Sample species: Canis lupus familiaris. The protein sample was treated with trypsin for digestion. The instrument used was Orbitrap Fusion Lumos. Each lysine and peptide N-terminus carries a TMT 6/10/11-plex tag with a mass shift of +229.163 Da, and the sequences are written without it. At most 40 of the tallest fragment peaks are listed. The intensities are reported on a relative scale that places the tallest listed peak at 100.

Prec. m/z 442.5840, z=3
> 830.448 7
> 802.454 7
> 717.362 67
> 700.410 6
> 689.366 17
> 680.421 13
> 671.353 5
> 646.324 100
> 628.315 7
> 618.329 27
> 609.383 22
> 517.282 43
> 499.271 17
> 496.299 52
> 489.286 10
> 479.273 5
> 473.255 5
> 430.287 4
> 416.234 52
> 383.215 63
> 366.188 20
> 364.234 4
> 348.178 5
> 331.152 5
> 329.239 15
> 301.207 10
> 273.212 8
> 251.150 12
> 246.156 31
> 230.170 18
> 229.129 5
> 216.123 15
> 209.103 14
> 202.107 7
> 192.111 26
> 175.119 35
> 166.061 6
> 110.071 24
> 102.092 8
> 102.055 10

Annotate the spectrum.
102.055	Imm-E
110.071	Imm-H
175.119	y1
192.111	y3(2+)
209.103	int(HA)
229.129	y2-NH3
230.170	tag ion
246.156	y2
251.150	int(IH)
273.212	a1
301.207	b1
364.234	int(LIH)
366.188	y3-NH3
383.215	y3
416.234	b2
479.273	y4-NH3
489.286	a3
496.299	y4
499.271	b3-H2O
517.282	b3
609.383	y5
618.329	a4
628.315	b4-H2O
646.324	b4
680.421	y6
689.366	a5
717.362	b5
802.454	a6
830.448	b6

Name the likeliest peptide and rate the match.
1. ADTEALIHAR, 99%